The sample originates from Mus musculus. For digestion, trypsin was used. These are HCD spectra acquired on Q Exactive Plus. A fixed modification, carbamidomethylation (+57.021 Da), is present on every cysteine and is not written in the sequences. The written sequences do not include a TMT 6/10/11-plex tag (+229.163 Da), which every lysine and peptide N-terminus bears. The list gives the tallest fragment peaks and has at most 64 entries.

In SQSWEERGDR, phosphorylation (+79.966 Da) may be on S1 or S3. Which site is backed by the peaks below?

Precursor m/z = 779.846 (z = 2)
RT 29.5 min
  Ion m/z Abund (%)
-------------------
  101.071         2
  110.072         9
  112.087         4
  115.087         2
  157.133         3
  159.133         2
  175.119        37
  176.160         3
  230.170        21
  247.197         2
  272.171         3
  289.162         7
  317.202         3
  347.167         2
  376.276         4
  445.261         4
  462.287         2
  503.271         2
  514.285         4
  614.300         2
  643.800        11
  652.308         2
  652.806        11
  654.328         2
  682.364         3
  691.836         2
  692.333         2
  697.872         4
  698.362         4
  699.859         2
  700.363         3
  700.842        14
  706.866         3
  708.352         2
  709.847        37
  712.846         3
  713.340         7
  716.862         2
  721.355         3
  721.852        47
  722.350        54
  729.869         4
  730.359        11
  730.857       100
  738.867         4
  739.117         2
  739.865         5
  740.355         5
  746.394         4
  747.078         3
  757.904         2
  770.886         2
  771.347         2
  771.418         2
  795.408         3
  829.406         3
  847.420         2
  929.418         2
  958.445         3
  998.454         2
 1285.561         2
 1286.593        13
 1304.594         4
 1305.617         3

The location is S3: SQS[Phospho]WEERGDR. Ion(s) b1 at 317.202 and b2 at 445.261: match for S3, no match for S1.

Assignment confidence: firm, 99%
Annotated peaks: Imm-Q = 101.071, Imm-R-NH3 = 112.087, y1 = 175.119, tag ion = 230.170, b1 = 317.202, y3 = 347.167, b2 = 445.261, y4 = 503.271, b3-H3PO4 = 514.285, y5-H2O = 614.300, b9-H3PO4^2 = 643.800, b4-H3PO4 = 700.363, parent-H3PO4^2 = 730.857, b5-H3PO4 = 829.406, y7-H2O = 929.418, b6-H3PO4 = 958.445, b9-H3PO4 = 1286.593